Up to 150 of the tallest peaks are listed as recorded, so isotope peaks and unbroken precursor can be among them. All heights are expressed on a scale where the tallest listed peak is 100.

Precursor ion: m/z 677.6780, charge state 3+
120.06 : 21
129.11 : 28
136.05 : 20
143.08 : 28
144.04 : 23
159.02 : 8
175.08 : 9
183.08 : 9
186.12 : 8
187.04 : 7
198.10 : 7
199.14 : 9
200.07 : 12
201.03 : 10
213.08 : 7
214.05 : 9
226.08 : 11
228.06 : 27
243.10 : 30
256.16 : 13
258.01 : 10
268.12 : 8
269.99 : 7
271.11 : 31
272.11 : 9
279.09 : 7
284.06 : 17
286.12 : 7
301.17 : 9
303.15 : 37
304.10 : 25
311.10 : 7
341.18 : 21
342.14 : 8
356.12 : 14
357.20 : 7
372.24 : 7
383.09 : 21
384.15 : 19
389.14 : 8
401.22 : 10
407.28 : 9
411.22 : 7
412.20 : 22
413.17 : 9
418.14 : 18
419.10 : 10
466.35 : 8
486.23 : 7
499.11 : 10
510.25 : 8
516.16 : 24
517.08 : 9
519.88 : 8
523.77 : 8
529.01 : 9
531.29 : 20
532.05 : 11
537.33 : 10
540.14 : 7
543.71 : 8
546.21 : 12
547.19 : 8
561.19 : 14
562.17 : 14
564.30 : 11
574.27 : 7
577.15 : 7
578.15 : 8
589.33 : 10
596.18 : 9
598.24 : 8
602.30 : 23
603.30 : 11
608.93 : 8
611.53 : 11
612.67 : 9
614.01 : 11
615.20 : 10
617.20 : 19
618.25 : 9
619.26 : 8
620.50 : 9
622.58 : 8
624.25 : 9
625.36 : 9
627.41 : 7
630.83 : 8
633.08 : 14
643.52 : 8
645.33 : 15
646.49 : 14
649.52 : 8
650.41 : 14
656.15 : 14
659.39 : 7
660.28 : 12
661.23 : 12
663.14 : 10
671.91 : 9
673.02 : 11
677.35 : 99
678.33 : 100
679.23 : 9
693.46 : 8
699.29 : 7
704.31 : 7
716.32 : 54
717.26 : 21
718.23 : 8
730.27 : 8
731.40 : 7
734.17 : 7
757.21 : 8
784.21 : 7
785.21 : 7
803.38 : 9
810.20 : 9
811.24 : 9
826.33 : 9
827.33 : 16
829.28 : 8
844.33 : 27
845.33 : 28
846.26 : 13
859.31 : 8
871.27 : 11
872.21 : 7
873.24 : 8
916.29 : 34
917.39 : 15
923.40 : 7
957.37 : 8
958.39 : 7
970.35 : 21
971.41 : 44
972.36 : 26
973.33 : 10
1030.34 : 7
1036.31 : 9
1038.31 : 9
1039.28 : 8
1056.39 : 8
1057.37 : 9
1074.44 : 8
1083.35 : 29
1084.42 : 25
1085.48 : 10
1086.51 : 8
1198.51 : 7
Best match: (cam)-IGIAPFSDDTLQNAIDQR (favoured, 75%)
Measured neutral mass: 2030.012 Da
Marked peaks: 120.06 imm F, 143.08 a1, 175.08 y1, 200.07 a2, 228.06 b2, 286.12 y2-NH3, 303.15 y2, 341.18 b3, 412.20 b4, 418.14 y3, 531.29 y4, 602.30 y5, 603.30 y5 isotope, 699.29 y6-NH3, 716.32 y6, 717.26 y6 isotope, 826.33 y7-H2O, 827.33 y7-NH3, 844.33 y7, 1074.44 b10

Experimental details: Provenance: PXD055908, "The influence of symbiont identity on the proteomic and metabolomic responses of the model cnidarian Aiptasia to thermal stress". Source species: Exaiptasia diaphana. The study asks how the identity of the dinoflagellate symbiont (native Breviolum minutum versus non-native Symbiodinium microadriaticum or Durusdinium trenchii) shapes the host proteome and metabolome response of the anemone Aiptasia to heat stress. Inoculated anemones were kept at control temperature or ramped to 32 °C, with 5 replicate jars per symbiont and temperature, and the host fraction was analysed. Conditions of this sample: material: host tissue fraction (symbionts removed). Enzyme used for proteolysis: trypsin. The peptide ions were fragmented by HCD; the mass spectrometer was Orbitrap Fusion Lumos. The fragment scans are low resolution (about ±0.5 m/z).